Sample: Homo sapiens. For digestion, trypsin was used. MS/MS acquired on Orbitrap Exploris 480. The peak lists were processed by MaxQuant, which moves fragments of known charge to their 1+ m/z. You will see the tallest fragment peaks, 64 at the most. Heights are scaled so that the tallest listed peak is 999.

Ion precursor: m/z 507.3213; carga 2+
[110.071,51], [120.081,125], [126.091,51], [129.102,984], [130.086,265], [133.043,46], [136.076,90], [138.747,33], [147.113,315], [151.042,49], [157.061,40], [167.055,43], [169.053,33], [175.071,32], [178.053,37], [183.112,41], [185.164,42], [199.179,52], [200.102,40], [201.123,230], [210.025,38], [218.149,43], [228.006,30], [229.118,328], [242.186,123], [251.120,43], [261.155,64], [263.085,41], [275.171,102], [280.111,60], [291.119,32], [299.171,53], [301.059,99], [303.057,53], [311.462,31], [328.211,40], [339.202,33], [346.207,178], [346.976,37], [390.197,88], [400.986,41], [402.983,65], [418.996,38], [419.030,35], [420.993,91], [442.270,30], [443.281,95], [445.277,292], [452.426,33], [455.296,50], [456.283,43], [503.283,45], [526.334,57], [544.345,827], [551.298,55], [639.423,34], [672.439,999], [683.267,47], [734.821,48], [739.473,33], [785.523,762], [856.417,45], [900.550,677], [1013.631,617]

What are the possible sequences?
IDIKVVAGAK
Chance of being right: 99%

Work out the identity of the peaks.
* 147.11 = y1
* 218.15 = y2
* 275.17 = y3
* 346.21 = y4
* 445.28 = y5
* 544.35 = y6
* 672.44 = y7
* 785.52 = y8
* 900.55 = y9
* 229.12 = b2
* 739.47 = b7
* 129.10 = y1-H2O
* 130.09 = y1-NH3
* 328.21 = y7-NH3^2
* 442.27 = y9-NH3^2
* 201.12 = a2
* 1013.63 = p
* 200.10 = internal AGA
* 242.19 = internal IK
* 299.17 = internal VAGA
* 456.28 = internal DIKV

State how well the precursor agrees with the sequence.
Error 0.0 ppm vs. calculated m/z 507.3213.

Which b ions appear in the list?
b2 and b7.

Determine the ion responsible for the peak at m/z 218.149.
Ion: y2. m/z: 218.149. Corresponds to the last 2 residues (AK), charge 1+.

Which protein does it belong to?
Pyruvate carboxylase, mitochondrial (PC, P11498), residues 1121 to 1130.